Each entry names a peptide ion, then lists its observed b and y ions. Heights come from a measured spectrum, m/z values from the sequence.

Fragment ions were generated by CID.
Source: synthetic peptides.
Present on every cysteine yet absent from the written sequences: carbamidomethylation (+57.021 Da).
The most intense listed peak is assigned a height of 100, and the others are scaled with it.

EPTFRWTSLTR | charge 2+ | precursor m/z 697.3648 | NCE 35
227.103 1 b2
276.167 1 y2
289.169 1 y5^2
316.164 1 b5^2
328.150 1 b3
382.208 1 y6^2
389.251 1 y3
409.203 1 b6^2
460.259 1 y7^2
475.219 1 b4
476.283 1 y4
503.243 1 b8^2
533.793 1 y8^2
559.785 1 b9^2
577.330 2 y5
584.317 2 y9^2
631.320 1 b5
632.844 100 y10^2
763.410 4 y6
817.399 1 b6
918.447 1 b7
919.511 1 y7
1005.479 1 b8
1066.579 1 y8
1118.563 1 b9
1167.627 1 y9
1219.611 2 b10
1264.680 1 y10

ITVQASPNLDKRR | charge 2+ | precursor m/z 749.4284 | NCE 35
215.139 1 b2
314.207 2 b3
331.220 4 y2
401.238 2 y6^2
442.266 20 b4
449.764 7 y7^2
459.315 100 y3
493.281 11 y8^2
513.303 6 b5
528.799 12 y9^2
574.342 5 y4
584.322 17 b11^2
592.828 6 y10^2
600.335 7 b6
642.363 28 y11^2
662.373 11 b12^2
687.426 3 y5
692.886 17 y12^2
697.388 3 b7
801.469 1 y6
811.431 6 b8
898.522 12 y7
924.515 5 b9
985.554 7 y8
1039.542 56 b10
1056.591 5 y9
1167.637 7 b11
1184.649 3 y10
1283.718 1 y11
1323.738 41 b12
1384.766 1 y12

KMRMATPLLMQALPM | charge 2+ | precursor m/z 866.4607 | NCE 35
247.111 2 y2
260.143 1 b2
360.195 1 y3
416.244 1 b3
431.232 1 y4
465.257 1 b8^2
521.799 1 b9^2
547.284 1 b4
559.291 1 y5
587.319 2 b10^2
618.321 3 b5
651.348 4 b11^2
686.867 22 b12^2
690.331 2 y6
719.369 7 b6
743.409 100 b13^2
802.413 23 y14^2
803.415 4 y7
816.422 3 b7
916.499 1 y8
929.506 2 b8
1013.552 4 y9
1042.590 5 b9
1114.600 1 y10
1173.630 5 b10
1185.637 1 y11
1301.689 2 b11
1316.677 1 y12
1372.726 2 b12
1472.779 1 y13
1485.810 18 b13
1603.819 1 y14

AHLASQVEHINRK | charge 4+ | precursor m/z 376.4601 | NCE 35
147.113 1 y1
152.111 1 y2^2
197.116 1 b4^2
209.103 5 b2
209.132 5 y3^2
223.138 1 y5^3
240.632 9 b5^2
265.674 3 y4^2
299.175 10 y7^3
303.214 1 y2
304.661 12 b6^2
322.187 7 b3
325.167 1 b9^3
334.204 8 y5^2
341.861 6 y8^3
354.195 9 b7^2
370.872 2 y9^3
393.224 18 b4
394.551 6 y10^3
398.725 58 y6^2
417.257 2 y3
432.246 8 y11^3
448.259 100 y7^2
477.932 5 y12^3
480.257 10 b5
487.246 3 b9^2
512.288 18 y8^2
530.341 2 y4
543.788 1 b10^2
555.804 4 y9^2
591.323 2 y10^2
608.315 10 b6
667.400 1 y5
707.383 1 b7
796.442 1 y6
836.426 1 b8

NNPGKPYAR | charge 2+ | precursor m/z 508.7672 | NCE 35
175.119 7 y1
229.093 15 b2
246.156 2 y2
256.135 1 b5^2
317.687 1 y5^2
326.146 3 b3
346.198 1 y6^2
383.167 4 b4
386.193 1 b7^2
394.724 100 y7^2
409.219 4 y3
421.711 1 b8^2
451.746 28 y8^2
506.272 1 y4
608.315 1 b6
634.367 5 y5
691.389 8 y6
771.378 2 b7
788.441 73 y7
842.416 2 b8
902.484 1 y8